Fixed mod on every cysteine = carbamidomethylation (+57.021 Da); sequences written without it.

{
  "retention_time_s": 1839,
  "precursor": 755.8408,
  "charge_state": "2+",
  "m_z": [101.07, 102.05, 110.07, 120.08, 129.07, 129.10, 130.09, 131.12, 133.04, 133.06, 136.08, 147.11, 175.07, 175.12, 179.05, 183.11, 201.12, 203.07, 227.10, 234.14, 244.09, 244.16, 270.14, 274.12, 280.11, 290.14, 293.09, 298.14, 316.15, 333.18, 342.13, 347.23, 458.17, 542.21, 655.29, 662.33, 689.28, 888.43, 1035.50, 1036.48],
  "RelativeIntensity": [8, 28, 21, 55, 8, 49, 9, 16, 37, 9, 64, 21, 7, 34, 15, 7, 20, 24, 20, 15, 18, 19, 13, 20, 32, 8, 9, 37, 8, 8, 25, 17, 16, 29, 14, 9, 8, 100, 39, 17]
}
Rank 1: N[+0.9840]SLCFPEDAEISK
P(correct): 99%
PTMs: deamidation on N1; Theoretical neutral mass: 1509.6657 Da; Error: +0.9 ppm; Explained intensity: 59%; Species: Homo sapiens; Measured neutral mass: 1509.667 Da; Residues the ladder does not order: N1-S2, P6-E7, D8-E10
Assignments: 147.11 y(1); 234.14 y(2); 347.23 y(3); 662.33 y(6); 888.43 y(8); 1035.50 y(9); 203.07 b(2); 316.15 b(3); 129.10 y(1)-18; 130.09 y(1)-17; 298.14 b(3)-18; 458.17 b(4)-18; 175.07 a(2); 342.13 PED internal; 542.21 PEDAE internal; 655.29 PEDAEI internal; 102.05 imm E; 120.08 imm F; 133.04 imm C(cam)

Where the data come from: The sample material stems from Homo sapiens. Conditions of this sample: run type: fraction series; material: post-mortem brain tissue; clinical group: dementia; fraction: ERLIC fraction 17. The proteins underwent trypsin digestion. Fragmentation | HCD.